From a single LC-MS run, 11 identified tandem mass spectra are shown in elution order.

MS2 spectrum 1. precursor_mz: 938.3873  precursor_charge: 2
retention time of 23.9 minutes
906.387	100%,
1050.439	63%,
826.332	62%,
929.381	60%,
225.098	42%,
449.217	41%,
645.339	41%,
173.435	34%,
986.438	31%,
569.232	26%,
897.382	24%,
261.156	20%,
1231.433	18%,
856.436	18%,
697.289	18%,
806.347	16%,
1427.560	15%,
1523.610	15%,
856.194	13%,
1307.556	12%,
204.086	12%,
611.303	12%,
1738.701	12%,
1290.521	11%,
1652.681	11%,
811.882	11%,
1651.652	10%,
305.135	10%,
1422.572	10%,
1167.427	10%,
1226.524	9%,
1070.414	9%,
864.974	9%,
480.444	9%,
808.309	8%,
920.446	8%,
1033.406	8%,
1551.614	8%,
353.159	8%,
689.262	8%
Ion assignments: {"906.387": "p-CH4SO++", "1050.439": "y9+", "826.332": "b7+", "929.381": "p-H2O++", "225.098": "b2+", "449.217": "y4+", "645.339": "y6+", "986.438": "y9-CH4SO+", "569.232": "b5+", "261.156": "y2+", "1231.433": "b10+", "697.289": "b6+", "806.347": "y7+", "1427.560": "b12+", "1523.610": "y13+", "1307.556": "y11+", "1738.701": "y15+", "1290.521": "y11-NH3+", "1652.681": "y14+ iso1", "1651.652": "y14+", "1422.572": "y12+", "1167.427": "b10-CH4SO+", "1070.414": "b9+", "808.309": "b14++", "1033.406": "y9-NH3+", "1551.614": "b14-CH4SO+", "353.159": "b3+"}
Ranking:
* HSQTDQEPM[+15.9949]C[+58.0055]PVGMNK (90%)

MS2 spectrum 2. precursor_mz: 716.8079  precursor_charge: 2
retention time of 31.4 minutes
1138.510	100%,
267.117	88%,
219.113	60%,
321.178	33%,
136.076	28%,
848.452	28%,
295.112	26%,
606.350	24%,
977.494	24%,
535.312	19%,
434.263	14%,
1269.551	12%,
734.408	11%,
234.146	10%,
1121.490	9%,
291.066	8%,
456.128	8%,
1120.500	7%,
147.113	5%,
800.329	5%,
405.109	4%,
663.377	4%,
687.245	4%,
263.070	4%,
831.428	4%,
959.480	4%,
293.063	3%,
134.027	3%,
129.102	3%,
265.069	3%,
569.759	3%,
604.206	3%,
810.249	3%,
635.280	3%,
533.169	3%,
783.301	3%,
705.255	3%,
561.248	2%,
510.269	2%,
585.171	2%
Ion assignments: {"1138.510": "y10+", "267.117": "a2+", "321.178": "y3+", "136.076": "imm Y", "848.452": "y8+", "295.112": "b2+", "606.350": "y6+", "977.494": "y9+", "535.312": "y5+", "434.263": "y4+", "1269.551": "y11+", "734.408": "y7+", "234.146": "y2+", "1121.490": "y10-NH3+", "291.066": "internal-C[+58.0055]E", "456.128": "b3+", "1120.500": "y10-H2O+", "147.113": "y1+", "405.109": "internal-C[+58.0055]EN", "263.070": "internal-C[+58.0055]E-CO", "831.428": "y8-NH3+", "959.480": "y9-H2O+", "293.063": "internal-MC[+58.0055]", "129.102": "y1-H2O+", "265.069": "internal-MC[+58.0055]-CO", "569.759": "y10++", "810.249": "b6-NH3+", "635.280": "y11++", "533.169": "internal-C[+58.0055]ENQ", "561.248": "y10-NH3++", "585.171": "b4+"}
Ranking:
* YMC[+58.0055]ENQATISSK (90%)

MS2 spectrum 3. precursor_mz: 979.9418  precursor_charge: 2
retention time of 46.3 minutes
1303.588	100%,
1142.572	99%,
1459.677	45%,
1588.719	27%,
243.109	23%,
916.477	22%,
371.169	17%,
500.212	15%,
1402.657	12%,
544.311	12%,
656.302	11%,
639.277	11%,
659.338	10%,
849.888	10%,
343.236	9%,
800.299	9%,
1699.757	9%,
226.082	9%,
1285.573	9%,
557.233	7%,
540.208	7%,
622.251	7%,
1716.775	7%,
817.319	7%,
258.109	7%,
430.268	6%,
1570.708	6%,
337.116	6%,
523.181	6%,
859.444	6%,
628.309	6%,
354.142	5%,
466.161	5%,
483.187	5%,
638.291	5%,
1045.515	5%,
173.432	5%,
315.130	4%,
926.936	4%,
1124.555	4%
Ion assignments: {"1303.588": "y12+", "1142.572": "y11+", "1459.677": "y14+", "1588.719": "y15+", "243.109": "b2+", "916.477": "y9+", "371.169": "b3+", "500.212": "b4+", "1402.657": "y13+", "544.311": "y5+", "656.302": "b6+", "639.277": "b6-NH3+", "659.338": "y6+", "849.888": "y16-H2O++", "343.236": "y3+", "1699.757": "y16-NH3+", "226.082": "b2-NH3+", "1285.573": "y12-H2O+", "557.233": "b5+", "540.208": "b5-NH3+", "1716.775": "y16+", "817.319": "b7+", "258.109": "internal-QE", "430.268": "y4+", "1570.708": "y15-H2O+", "628.309": "a6+", "354.142": "b3-NH3+", "483.187": "b4-NH3+", "638.291": "b6-H2O+", "1045.515": "y10+", "315.130": "internal-QEG", "1124.555": "y11-H2O+"}
Ranking:
* NQQEGVC[+58.0055]PEGSIDNSPVK (90%)

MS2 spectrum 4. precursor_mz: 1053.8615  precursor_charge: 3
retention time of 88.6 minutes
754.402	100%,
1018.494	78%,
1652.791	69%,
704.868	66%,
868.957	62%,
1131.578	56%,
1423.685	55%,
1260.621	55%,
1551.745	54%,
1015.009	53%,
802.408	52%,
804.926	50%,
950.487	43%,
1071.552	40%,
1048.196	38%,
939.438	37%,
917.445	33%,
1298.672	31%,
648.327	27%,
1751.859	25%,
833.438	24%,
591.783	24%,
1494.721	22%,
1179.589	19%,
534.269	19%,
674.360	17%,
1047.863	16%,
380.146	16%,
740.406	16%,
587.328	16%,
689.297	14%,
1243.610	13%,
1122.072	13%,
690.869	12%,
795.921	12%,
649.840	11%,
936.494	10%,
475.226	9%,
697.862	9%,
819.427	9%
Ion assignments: {"754.402": "b12++", "1018.494": "y11+", "1652.791": "y17+", "704.868": "b11++", "868.957": "b15++", "1131.578": "y12+", "1423.685": "y14+", "1260.621": "y13+", "1551.745": "y16+", "1015.009": "b17++", "804.926": "b13++", "950.487": "b16++", "1071.552": "b18++", "1048.196": "p-NH3+++", "939.438": "b7+", "917.445": "y10+", "648.327": "b10++", "1751.859": "y18+", "833.438": "b14++", "591.783": "b9++", "1494.721": "y15+", "1179.589": "b20++", "534.269": "b8++", "674.360": "y8+", "1047.863": "p-H2O+++", "587.328": "y7+", "689.297": "b5+", "1243.610": "b21++", "1122.072": "b19++", "795.921": "b13-H2O++"}
Ranking:
* C[+58.0055]LREEIHKDLLVTGAYEITDQSGGAGGLR (90%)

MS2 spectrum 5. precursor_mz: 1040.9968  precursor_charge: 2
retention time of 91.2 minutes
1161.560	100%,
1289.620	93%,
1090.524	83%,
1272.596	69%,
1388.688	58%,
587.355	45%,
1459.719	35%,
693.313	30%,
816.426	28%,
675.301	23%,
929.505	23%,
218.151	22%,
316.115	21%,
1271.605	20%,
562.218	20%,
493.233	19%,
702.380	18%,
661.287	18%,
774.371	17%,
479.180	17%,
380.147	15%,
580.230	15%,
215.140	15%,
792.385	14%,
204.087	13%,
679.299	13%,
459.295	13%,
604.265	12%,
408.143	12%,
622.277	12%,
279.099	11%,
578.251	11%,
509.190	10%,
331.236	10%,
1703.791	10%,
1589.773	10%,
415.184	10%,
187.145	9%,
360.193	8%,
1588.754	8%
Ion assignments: {"1161.560": "y11+", "1289.620": "y12+", "1090.524": "y10+", "1272.596": "y12-NH3+", "1388.688": "y13+", "587.355": "y6+", "1459.719": "y14+", "693.313": "b6+", "816.426": "y8+", "675.301": "b6-H2O+", "929.505": "y9+", "218.151": "y2+", "316.115": "internal-DEA", "1271.605": "y12-H2O+", "493.233": "b4+", "702.380": "y7+", "774.371": "b7-H2O+", "479.180": "internal-YDEA", "380.147": "internal-TYD", "215.140": "b2+", "792.385": "b7+", "459.295": "y4+", "604.265": "b5-H2O+", "408.143": "internal-YDE", "622.277": "b5+", "279.099": "internal-YD", "509.190": "internal-TYDE", "331.236": "y3+", "1703.791": "y16+", "1589.773": "y15+ iso1", "415.184": "internal-DEAV", "187.145": "a2+", "360.193": "b3-H2O+", "1588.754": "y15+"}
Ranking:
* LTYDEAVQAC[+58.0055]LNDGAQIAK (90%)

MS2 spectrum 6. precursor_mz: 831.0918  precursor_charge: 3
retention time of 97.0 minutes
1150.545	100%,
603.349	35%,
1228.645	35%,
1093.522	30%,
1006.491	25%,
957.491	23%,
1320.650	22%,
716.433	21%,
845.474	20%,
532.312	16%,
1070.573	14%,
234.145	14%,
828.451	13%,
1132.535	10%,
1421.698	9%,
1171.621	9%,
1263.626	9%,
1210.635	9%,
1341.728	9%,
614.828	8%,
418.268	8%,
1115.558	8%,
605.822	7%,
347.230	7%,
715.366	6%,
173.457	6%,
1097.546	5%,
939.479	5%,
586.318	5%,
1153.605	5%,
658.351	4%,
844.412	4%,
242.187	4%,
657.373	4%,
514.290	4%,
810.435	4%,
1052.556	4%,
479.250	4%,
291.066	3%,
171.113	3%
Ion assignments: {"1150.545": "y11+", "603.349": "y6+", "1228.645": "b12+", "1093.522": "y10+", "1006.491": "y9+", "957.491": "b9+", "1320.650": "y13+", "716.433": "y7+", "845.474": "y8+", "532.312": "y5+", "1070.573": "b10+", "234.145": "y2+", "828.451": "b8+", "1132.535": "y11-H2O+", "1421.698": "y14+", "1171.621": "b11+", "1263.626": "y12+", "1210.635": "b12-H2O+", "1341.728": "b13+", "614.828": "b12++", "418.268": "y4+", "605.822": "b12-H2O++", "347.230": "y3+", "715.366": "b7+", "939.479": "b9-H2O+", "586.318": "b11++", "1153.605": "b11-H2O+", "242.187": "b2+", "810.435": "b8-H2O+", "479.250": "b9++", "291.066": "internal-C[+58.0055]E", "171.113": "internal-GI"}
Ranking:
* IKEEGTGIELTGIGSC[+58.0055]EIANALSK (90%)

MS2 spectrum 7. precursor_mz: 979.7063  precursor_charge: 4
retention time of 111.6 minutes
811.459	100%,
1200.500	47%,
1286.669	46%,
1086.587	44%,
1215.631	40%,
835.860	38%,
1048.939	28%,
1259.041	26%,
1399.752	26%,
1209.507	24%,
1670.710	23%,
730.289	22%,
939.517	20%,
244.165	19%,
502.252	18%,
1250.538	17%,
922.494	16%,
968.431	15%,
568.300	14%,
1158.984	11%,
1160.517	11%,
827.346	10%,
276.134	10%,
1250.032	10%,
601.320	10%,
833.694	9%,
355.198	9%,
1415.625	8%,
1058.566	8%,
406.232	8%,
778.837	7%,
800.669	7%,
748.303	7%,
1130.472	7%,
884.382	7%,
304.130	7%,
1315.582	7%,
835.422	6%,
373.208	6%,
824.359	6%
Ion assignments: {"811.459": "y7+", "1200.500": "b21-H2O++", "1286.669": "y11+", "1086.587": "y9+", "1215.631": "y10+", "835.860": "b14++", "1048.939": "b18++", "1259.041": "b22++", "1399.752": "y12+", "1209.507": "b21++", "1670.710": "b14+", "939.517": "y8+", "244.165": "y2+", "502.252": "y4+", "1250.538": "b22-NH3++", "922.494": "y8-NH3+", "968.431": "b17++", "568.300": "internal-PLVEE", "1158.984": "b20++", "827.346": "b14-NH3++", "276.134": "internal-FQ", "1250.032": "b22-H2O++", "601.320": "y5+", "355.198": "y3-H2O+", "1415.625": "b25++", "406.232": "y7++", "778.837": "b13++", "1130.472": "b19++", "884.382": "b15++", "1315.582": "b23++", "835.422": "b7+", "373.208": "y3+"}
Ranking:
* KYEATLEKC[+58.0055]C[+58.0055]AEANPPAC[+58.0055]YGTVLAEFQPLVEEPK (90%)

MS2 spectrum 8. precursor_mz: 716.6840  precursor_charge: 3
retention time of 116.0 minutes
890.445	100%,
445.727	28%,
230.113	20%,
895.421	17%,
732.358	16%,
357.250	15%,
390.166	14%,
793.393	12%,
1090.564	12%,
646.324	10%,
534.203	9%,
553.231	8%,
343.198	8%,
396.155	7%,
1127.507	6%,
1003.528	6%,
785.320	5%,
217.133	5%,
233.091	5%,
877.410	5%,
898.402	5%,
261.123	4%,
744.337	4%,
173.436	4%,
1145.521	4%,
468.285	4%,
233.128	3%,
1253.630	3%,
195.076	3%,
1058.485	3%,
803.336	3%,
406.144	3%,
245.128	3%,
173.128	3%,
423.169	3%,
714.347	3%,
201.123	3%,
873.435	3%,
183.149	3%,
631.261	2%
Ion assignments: {"890.445": "y7+", "445.727": "y7++", "230.113": "b2+", "895.421": "b7+", "732.358": "b6+", "357.250": "y3+", "390.166": "internal-PYE", "793.393": "y6+", "1090.564": "y9+", "646.324": "y5+", "534.203": "internal-PFC[+58.0055]Q", "553.231": "internal-PYEY", "343.198": "b3+", "1127.507": "b9-H2O+", "1003.528": "y8+", "217.133": "internal-PF-CO", "877.410": "b7-H2O+", "261.123": "internal-PY", "744.337": "internal-PFC[+58.0055]QPI", "1145.521": "b9+", "468.285": "y4-NH3+", "233.128": "internal-PY-CO", "1253.630": "y10+", "1058.485": "b8+", "803.336": "internal-PYEYYS", "406.144": "internal-PFC[+58.0055]", "245.128": "internal-PF", "173.128": "internal-SL-CO", "714.347": "b6-H2O+", "201.123": "internal-SL", "631.261": "internal-PFC[+58.0055]QP"}
Ranking:
* TQLPYEYYSLPFC[+58.0055]QPIK (90%)

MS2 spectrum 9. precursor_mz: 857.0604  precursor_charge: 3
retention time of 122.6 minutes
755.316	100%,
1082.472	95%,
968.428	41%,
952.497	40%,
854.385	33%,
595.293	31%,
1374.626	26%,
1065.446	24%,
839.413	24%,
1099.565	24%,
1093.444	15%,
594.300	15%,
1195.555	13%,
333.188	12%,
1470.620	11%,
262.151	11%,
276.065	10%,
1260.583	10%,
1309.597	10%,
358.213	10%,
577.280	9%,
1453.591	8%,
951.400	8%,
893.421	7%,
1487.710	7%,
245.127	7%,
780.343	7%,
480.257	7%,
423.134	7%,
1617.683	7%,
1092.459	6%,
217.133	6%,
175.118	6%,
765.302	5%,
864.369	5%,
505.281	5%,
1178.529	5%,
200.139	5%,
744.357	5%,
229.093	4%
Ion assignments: {"755.316": "y6+", "1082.472": "y9+", "968.428": "y8+", "952.497": "b8+", "854.385": "y7+", "595.293": "b5+", "1374.626": "b11+", "1065.446": "y9-NH3+", "839.413": "b7+", "1099.565": "b9+", "594.300": "y5+", "1195.555": "y10+", "333.188": "y3+", "1470.620": "y12+", "262.151": "y2+", "276.065": "internal-C[+58.0055]N", "1260.583": "b10+", "1309.597": "y11+", "358.213": "internal-PFL", "577.280": "b5-H2O+", "1453.591": "y12-NH3+", "951.400": "y8-NH3+", "1487.710": "b12+", "245.127": "y2-NH3+", "780.343": "internal-PFLFC[+58.0055]N", "480.257": "y4+", "423.134": "internal-FC[+58.0055]N", "1617.683": "y13+", "175.118": "y1+", "505.281": "internal-PFLF", "1178.529": "y10-NH3+", "744.357": "b12++", "229.093": "internal-NN"}
Ranking:
* KFSTMPFLFC[+58.0055]NINNVC[+58.0055]NFASR (90%)

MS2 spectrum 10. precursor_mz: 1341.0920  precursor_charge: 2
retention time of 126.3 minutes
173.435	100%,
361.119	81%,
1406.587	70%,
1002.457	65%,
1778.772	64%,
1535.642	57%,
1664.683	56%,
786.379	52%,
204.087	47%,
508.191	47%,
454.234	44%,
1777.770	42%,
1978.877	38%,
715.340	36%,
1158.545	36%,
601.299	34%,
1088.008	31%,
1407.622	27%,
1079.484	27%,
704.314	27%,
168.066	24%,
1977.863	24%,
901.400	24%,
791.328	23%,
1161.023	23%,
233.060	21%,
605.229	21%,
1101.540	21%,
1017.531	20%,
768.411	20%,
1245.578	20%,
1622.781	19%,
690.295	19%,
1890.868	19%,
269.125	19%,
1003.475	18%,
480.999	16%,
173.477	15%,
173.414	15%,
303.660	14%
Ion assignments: {"361.119": "b3+", "1406.587": "y13+", "1002.457": "y9+", "1778.772": "y16+ iso1", "1535.642": "y14+", "1664.683": "y15+", "786.379": "y7+", "508.191": "b4+", "454.234": "y4+", "1777.770": "y16+", "1978.877": "y18+ iso1", "715.340": "y6+", "1158.545": "y11+", "601.299": "y5+", "704.314": "b6+", "1977.863": "y18+", "901.400": "y8+", "791.328": "b7+", "1161.023": "y21++", "233.060": "b2+", "605.229": "b5+", "1101.540": "y10+", "1017.531": "b9+", "1245.578": "y12+", "1890.868": "y17+", "1003.475": "y9+ iso1"}
Ranking:
* AC[+58.0055]QFPVSLLEEC[+58.0055]SGVTDANFGYSK (90%)

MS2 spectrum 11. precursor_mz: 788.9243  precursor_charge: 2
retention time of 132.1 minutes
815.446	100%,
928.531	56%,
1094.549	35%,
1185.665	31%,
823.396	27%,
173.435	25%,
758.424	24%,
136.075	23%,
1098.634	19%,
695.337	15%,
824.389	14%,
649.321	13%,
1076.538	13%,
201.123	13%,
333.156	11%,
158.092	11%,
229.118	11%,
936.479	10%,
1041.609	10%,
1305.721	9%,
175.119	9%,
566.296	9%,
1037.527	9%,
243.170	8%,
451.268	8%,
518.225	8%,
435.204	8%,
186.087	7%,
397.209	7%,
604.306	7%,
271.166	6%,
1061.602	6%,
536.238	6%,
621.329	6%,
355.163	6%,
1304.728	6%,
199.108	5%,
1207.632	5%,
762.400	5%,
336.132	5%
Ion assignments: {"815.446": "y7+", "928.531": "y8+", "1185.665": "y11+", "758.424": "y6+", "136.075": "imm Y", "1098.634": "y10+", "649.321": "b6+", "201.123": "a2+", "158.092": "y1-NH3+", "229.118": "b2+", "1041.609": "y9+", "175.119": "y1+", "518.225": "b5-H2O+", "435.204": "y3+", "536.238": "b5+", "621.329": "a6+", "762.400": "b7+", "336.132": "y2+"}
Ranking:
* DLYSGLIGPLIVC[+58.0055]R (90%)

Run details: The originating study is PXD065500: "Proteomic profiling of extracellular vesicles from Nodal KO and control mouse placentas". This sample is of Mus musculus origin. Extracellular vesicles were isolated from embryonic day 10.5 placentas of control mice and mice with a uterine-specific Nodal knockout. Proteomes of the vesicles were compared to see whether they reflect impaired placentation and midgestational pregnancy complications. EVs from digested placenta isolated by size exclusion chromatography; proteins stacked in SDS-PAGE gel band, reduced, alkylated, trypsin digested; nanoLC EASY-Spray C18, 3 h gradient, Orbitrap Fusion, HCD. Sample conditions: material: placental extracellular vesicles; time: embryonic day 10.5; extract: size exclusion chromatography EVs, gel band. For digestion, trypsin was used. Mass spectrometer used: Orbitrap Fusion.